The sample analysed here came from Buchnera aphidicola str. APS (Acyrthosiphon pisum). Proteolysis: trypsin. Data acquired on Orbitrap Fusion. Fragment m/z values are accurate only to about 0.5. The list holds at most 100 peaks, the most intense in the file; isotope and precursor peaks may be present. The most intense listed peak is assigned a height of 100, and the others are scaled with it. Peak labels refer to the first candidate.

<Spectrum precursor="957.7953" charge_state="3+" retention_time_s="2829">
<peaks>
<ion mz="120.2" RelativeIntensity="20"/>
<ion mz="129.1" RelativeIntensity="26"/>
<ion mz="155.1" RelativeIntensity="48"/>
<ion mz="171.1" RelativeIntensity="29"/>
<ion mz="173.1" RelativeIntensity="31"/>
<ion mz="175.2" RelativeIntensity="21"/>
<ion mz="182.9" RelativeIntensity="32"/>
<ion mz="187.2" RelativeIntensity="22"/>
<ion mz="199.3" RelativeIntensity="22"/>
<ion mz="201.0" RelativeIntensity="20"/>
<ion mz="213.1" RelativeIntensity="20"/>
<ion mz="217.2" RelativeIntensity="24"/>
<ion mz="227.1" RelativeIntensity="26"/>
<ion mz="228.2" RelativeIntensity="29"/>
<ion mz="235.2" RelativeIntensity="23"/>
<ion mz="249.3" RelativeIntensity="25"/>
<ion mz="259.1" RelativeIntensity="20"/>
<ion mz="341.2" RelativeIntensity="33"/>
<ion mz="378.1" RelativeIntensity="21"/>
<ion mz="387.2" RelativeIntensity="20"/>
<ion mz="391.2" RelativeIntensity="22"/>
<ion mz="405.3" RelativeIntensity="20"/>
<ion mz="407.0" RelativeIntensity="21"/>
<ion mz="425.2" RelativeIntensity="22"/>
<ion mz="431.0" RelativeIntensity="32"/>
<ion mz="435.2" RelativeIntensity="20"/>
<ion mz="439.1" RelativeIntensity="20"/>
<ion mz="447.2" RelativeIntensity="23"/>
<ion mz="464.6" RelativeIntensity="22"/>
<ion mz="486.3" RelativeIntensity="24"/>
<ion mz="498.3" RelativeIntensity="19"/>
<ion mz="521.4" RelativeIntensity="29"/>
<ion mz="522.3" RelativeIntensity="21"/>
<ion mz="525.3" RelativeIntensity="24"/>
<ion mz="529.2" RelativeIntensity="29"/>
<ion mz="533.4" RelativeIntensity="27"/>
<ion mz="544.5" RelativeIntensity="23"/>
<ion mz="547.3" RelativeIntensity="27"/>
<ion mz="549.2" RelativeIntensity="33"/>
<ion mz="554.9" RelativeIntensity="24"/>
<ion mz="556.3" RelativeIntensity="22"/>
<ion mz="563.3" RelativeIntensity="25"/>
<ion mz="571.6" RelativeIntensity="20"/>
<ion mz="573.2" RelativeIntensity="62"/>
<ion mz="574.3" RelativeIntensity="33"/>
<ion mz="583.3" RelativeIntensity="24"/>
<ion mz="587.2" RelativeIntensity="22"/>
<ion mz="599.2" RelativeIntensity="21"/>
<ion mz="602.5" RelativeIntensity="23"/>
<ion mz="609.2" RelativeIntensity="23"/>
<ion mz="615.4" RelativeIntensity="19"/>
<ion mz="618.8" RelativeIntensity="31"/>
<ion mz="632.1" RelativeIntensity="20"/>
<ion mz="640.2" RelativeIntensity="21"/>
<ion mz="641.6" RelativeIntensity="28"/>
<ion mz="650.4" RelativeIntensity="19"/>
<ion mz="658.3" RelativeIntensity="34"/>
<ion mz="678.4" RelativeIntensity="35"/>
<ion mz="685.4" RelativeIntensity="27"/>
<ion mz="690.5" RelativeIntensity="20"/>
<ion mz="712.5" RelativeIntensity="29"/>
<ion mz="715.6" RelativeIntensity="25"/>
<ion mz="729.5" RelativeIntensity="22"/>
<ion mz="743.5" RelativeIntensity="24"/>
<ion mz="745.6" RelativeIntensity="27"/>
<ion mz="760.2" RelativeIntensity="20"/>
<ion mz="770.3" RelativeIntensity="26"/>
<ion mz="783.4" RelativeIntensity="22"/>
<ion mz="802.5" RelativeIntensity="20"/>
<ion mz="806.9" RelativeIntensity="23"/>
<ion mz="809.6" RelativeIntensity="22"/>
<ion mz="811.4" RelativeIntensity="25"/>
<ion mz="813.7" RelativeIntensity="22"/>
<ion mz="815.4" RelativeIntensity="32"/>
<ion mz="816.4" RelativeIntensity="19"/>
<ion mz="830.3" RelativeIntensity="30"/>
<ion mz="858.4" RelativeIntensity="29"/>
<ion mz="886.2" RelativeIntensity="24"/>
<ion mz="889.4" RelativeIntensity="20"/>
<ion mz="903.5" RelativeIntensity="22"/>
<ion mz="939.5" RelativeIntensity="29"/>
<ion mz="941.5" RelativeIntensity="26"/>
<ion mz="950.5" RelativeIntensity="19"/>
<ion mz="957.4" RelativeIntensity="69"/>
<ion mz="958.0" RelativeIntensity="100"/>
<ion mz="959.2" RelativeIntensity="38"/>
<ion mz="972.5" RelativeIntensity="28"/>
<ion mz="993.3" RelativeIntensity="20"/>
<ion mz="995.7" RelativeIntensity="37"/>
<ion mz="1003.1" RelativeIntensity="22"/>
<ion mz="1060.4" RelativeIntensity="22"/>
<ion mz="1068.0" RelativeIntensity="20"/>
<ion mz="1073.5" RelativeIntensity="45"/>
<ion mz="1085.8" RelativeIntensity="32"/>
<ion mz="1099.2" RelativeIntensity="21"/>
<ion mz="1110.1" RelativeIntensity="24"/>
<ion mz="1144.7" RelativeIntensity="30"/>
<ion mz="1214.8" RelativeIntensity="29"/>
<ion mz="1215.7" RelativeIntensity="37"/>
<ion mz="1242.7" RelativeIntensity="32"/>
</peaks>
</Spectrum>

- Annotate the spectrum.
  175.2 [y1], 802.5 [y6], 1073.5 [y9], 1144.7 [y10], 1215.7 [y11], 815.4 [y15 2+], 378.1 [b3], 435.2 [b4], 549.2 [b5], 712.5 [b6], 941.5 [b8], 1242.7 [b11], 213.1 [a2], 120.2 [immonium F]

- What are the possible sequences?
  [Gln->pyro-Glu]-QEHGNYTQTSIPGIFAAGDVIDHVYR (confidence 99%)

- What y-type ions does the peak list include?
  y1, y6, y9, y10, y11 and y15.